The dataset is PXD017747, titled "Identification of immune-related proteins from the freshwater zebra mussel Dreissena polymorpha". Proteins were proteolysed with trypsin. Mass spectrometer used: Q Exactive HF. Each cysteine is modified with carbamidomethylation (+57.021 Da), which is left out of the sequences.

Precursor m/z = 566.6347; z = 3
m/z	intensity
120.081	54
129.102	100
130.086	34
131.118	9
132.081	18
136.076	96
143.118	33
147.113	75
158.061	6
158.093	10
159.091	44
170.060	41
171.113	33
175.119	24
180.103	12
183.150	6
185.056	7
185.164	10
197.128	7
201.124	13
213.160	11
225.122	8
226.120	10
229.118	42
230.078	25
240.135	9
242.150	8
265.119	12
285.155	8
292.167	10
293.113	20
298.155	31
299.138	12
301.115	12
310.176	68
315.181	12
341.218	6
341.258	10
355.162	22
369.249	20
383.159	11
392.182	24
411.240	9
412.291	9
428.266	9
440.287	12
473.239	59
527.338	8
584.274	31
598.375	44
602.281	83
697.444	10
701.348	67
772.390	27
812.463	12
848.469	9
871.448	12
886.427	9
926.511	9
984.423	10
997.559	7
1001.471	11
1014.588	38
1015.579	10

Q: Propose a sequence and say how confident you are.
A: WKLVAVDNAVEYYK (confidence 99%)

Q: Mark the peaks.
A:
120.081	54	?
129.102	100	y(1)-H2O
130.086	34	y(1)-NH3
131.118	9	?
132.081	18	?
136.076	96	imm. Y
143.118	33	int(VA-CO)
147.113	75	y(1)
158.061	6	?
158.093	10	b(2)²⁺
159.091	44	imm. W
170.060	41	?
171.113	33	int(VA)
175.119	24	?
180.103	12	?
183.150	6	?
185.056	7	?
185.164	10	int(LV-CO)
197.128	7	?
201.124	13	int(VE-CO)
213.160	11	int(LV)
225.122	8	?
226.120	10	?
229.118	42	int(VE)
230.078	25	int(DN)
240.135	9	?
242.150	8	?
265.119	12	int(EY-CO)
285.155	8	int(NAV)
292.167	10	y(2)-H2O
293.113	20	int(EY)
298.155	31	b(2)-NH3
299.138	12	?
301.115	12	int(DNA)
310.176	68	y(2)
315.181	12	b(2)
341.218	6	?
341.258	10	?
355.162	22	?
369.249	20	?
383.159	11	?
392.182	24	int(VEY)
411.240	9	b(3)-NH3
412.291	9	int(KLVA)
428.266	9	b(3)
440.287	12	?
473.239	59	y(3)
527.338	8	b(4)
584.274	31	y(4)-H2O
598.375	44	b(5)
602.281	83	y(4)
697.444	10	b(6)
701.348	67	y(5)
772.390	27	y(6)
812.463	12	b(7)
848.469	9	?
871.448	12	?
886.427	9	y(7)
926.511	9	b(8)
984.423	10	y(8)-NH3
997.559	7	b(9)
1001.471	11	y(8)
1014.588	38	?
1015.579	10	?

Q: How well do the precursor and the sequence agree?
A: Expected m/z 566.6348; deviation -0.1 ppm.

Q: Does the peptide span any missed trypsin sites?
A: The missed-cleavage count is 1, with no cut after K2.